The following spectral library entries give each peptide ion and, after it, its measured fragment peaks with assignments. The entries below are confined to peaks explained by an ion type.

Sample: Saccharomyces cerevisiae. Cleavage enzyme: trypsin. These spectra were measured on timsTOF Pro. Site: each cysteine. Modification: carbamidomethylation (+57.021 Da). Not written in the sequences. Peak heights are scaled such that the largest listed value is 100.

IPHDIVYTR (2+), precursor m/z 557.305
276.170,1.4 y2+
348.208,1.7 b3+
350.147,3.4 int PHD
422.205,1.7 y3-NH3+
439.231,2.3 y3+
443.228,5.6 y7-H2O++
491.763,1.9 y8-H2O++
500.765,46.7 y8++
538.291,2.5 y4+
548.295,6.1 parent-H2O++
651.378,8.0 y5+
675.377,1.4 b6+
725.362,1.5 int PHDIVY
749.379,1.6 y6-NH3+
766.408,24.3 y6+
903.465,58.5 y7+
1000.516,1.8 y8+
1113.602,100.0 parent+
Confidence in the match: secure, 99%

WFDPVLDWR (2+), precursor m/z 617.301
306.159,9.6 a2+
312.153,20.3 int DPV
334.155,56.4 b2+
361.195,50.7 y2+
425.237,16.4 int DPVL
449.180,33.6 b3+
476.222,25.0 y3+
589.304,14.7 y4+
608.792,33.8 parent-NH3++
688.373,23.3 y5+
768.402,2.5 y6-NH3+
785.429,100.0 y6+
900.454,52.9 y7+
Confidence in the match: probable, 90%

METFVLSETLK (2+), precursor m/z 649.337
261.090,28.6 b2+
344.123,9.5 b3-H2O+
361.243,11.0 y3+
362.137,20.6 b3+
431.214,7.2 int LSET
477.233,4.2 int ETFV
491.192,12.0 b4-H2O+
509.201,4.2 b4+
577.317,63.7 y5+
590.263,10.8 b5-H2O+
640.329,20.8 parent-H2O++
690.399,100.0 y6+
703.347,6.6 b6-H2O+
721.358,7.0 b6+
789.471,56.5 y7+
936.541,28.7 y8+
1037.584,44.3 y9+
1148.611,11.3 y10-H2O+
1297.661,49.8 parent+
Confidence in the match: secure, 99%

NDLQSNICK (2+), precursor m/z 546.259
230.077,11.7 b2+
307.148,17.6 y2+
343.160,30.7 b3+
420.228,12.1 y3+
537.252,37.3 parent-H2O++
537.749,46.0 parent-NH3++
541.220,27.8 b5-NH3+
621.303,94.3 y5+
749.356,73.9 y6+
862.444,37.0 y7+
1091.511,100.0 parent+
Confidence in the match: secure, 99%

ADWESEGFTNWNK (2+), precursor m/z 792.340
373.150,19.1 b3+
474.196,19.2 a4+
502.196,55.1 b4+
544.250,7.1 y4-NH3+
561.274,35.6 y4+
589.223,42.7 b5+
662.320,28.9 y5+
690.267,10.5 a6+
690.302,29.6 y11-H2O++
699.307,51.7 y11++
700.262,13.9 b6-H2O+
718.272,26.4 b6+
775.296,13.9 b7+
809.391,37.9 y6+
866.413,78.9 y7+
922.357,7.0 b8+
995.449,25.0 y8+
1065.448,12.3 y9-NH3+
1082.486,26.9 y9+
1211.530,21.4 y10+
1583.681,100.0 parent+
Confidence in the match: secure, 99%